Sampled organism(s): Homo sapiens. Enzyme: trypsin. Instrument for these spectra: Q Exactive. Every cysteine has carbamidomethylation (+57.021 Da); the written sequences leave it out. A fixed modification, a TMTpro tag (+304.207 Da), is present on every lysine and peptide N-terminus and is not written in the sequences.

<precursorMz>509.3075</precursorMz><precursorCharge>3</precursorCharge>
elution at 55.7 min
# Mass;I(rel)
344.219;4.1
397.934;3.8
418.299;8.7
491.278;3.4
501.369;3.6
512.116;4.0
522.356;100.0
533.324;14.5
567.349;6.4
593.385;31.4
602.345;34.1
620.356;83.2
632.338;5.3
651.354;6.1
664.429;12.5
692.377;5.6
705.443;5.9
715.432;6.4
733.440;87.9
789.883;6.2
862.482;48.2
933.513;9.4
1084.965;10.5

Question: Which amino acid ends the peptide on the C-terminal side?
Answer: That is lysine (K).

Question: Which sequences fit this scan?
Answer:
  LDSLEAAAK: 0.99

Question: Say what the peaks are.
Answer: 522.356 (y(2)); 733.440 (b(4)); 620.356 (b(3)); 862.482 (b(5)); 602.345 (b(3)-H2O); 533.324 (b(2)); 664.429 (y(4)); 933.513 (b(6)); 418.299 (b(1)); 715.432 (b(4)-H2O); 705.443 (a(4))